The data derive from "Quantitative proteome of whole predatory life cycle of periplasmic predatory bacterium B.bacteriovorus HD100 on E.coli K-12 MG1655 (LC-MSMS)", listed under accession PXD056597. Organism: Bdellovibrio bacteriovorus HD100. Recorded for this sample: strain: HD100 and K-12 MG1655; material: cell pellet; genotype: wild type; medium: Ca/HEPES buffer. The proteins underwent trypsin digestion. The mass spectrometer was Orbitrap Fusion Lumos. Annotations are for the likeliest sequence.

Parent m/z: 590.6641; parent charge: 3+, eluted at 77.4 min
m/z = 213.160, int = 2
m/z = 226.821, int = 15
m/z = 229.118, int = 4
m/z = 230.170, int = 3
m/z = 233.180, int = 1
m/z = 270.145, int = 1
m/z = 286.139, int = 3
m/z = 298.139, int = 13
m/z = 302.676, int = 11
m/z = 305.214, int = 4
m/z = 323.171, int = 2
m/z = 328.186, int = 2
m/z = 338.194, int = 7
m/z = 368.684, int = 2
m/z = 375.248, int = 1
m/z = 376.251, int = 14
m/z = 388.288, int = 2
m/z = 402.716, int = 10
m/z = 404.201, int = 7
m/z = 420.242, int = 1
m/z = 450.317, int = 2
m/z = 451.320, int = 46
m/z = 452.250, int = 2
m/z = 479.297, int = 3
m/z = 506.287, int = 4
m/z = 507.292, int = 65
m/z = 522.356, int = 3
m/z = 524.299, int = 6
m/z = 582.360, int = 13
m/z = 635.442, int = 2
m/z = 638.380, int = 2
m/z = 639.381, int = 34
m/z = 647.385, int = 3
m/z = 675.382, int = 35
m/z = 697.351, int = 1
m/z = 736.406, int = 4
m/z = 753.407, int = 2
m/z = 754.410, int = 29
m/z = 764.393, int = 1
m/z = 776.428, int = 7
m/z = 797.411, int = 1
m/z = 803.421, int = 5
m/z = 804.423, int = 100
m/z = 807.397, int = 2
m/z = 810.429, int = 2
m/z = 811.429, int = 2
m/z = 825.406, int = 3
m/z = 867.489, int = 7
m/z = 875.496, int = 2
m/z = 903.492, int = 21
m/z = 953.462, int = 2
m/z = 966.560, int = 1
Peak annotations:
internal VL 213.160
internal EV 229.118
internal LDG 286.139
internal PAE 298.139
whole tag 305.214
internal VLD 328.186
b1 376.251
y1 451.320
a2 479.297
b2 507.292
y2 582.360
y3 639.381
a4 647.385
b4 675.382
y4 754.410
a5 776.428
b5 804.423
y5 867.489
a6 875.496
b6 903.492
y6 966.560
Putative peptide: (+304.21)-AMPAEVLDGMK(+304.21)
Est. probability: 99%
Theoretical neutral mass: 1768.9713 Da
Mass error: -0.4 ppm
Share of listed intensity explained: 79%
Bond coverage: 9 of 10
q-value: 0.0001
Protein match: 3-oxoacyl-ACP reductase (B9G79_16915, A0A1Z3NCE0)
Residues: 197-207
Species: Bdellovibrio bacteriovorus
Observed mass: 1768.970 Da